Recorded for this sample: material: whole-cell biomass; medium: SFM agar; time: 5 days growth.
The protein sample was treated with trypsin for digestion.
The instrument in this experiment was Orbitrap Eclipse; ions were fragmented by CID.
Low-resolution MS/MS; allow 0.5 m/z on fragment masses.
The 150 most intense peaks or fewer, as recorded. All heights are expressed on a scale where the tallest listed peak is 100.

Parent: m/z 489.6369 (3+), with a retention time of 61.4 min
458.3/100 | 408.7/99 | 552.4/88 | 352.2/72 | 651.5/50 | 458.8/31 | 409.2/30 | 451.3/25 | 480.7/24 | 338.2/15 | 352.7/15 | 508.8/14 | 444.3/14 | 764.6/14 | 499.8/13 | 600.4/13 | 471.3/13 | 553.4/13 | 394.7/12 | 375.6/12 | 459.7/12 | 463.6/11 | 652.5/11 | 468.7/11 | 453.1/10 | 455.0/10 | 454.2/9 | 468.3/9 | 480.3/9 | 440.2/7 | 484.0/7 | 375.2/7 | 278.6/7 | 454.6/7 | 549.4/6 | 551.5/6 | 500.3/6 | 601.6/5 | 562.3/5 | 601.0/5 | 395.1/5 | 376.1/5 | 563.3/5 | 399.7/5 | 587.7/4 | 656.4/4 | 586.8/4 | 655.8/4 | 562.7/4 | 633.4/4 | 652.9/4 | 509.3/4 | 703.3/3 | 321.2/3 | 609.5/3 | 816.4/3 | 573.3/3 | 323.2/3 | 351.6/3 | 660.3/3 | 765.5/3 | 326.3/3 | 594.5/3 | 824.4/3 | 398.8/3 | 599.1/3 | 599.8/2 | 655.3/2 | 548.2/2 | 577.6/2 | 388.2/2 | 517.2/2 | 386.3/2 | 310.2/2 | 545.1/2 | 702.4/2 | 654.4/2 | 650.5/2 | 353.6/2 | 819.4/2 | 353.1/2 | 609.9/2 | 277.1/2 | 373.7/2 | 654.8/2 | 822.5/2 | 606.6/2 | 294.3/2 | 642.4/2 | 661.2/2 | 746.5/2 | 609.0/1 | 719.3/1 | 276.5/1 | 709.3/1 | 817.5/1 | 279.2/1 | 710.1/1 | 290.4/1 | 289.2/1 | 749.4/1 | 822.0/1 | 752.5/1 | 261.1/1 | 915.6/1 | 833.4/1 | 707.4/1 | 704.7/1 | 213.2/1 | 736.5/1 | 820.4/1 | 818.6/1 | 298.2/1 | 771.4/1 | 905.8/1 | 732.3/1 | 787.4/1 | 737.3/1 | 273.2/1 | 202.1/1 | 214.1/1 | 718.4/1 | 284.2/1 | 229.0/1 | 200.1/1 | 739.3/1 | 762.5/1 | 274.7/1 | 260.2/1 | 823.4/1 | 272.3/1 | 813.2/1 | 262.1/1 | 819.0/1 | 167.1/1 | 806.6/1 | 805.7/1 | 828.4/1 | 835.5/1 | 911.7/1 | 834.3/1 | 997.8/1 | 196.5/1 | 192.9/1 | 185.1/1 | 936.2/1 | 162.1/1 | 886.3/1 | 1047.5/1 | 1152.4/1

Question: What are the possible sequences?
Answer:
#1 [+304.2071]-HNFLVTK[+304.2071] | very strong, 99%

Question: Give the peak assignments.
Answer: b5 2+ 458.3; b4 2+ 408.7; y2 552.4; b3 2+ 352.2; y3 651.5; y1 451.3; b6 2+ 508.8; y4 764.6; b6-H2O 2+ 499.8; y2 isotope 553.4; y3 isotope 652.5; y3-H2O 633.4; b3 703.3; b4 816.4; y4 isotope 765.5; b4 isotope 817.5